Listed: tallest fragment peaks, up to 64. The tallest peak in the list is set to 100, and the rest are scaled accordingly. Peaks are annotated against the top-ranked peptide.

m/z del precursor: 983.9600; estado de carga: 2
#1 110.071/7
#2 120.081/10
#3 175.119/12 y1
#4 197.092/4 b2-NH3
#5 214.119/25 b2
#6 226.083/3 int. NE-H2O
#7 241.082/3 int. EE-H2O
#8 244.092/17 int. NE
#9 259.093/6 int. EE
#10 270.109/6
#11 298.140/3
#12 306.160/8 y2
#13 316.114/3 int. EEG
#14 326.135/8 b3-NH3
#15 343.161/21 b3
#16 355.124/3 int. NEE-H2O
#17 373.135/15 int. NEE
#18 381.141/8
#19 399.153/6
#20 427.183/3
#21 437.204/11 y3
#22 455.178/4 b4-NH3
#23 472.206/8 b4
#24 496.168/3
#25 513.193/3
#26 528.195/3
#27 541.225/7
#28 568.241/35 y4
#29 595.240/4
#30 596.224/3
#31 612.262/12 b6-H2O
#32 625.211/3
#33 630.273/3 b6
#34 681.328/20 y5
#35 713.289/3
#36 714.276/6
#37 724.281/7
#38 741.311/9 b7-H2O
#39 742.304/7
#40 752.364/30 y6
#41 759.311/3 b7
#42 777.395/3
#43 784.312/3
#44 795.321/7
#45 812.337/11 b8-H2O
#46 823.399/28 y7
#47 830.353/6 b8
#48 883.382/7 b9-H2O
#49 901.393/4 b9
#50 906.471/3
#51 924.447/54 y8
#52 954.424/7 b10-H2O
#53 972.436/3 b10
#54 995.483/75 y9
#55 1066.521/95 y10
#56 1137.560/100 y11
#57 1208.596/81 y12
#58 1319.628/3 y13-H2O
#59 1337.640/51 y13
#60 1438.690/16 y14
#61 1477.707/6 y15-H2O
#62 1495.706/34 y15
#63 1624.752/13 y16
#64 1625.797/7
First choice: VNEEGTEAAAATAAIMMMR
P(correct): 99%
Chemical formula: C79H135N23O29S3
Error: +4.9 ppm
Cleavages seen: 17 of 18
From protein: Serpin B6 (SERPINB6, P35237)
Location: 323-341
Protein's organism: Homo sapiens
Measured neutral mass: 1965.905 Da
Stretches of unproven order: V1-N2

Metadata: The analysed material came from Homo sapiens. Method used for fragmentation: HCD.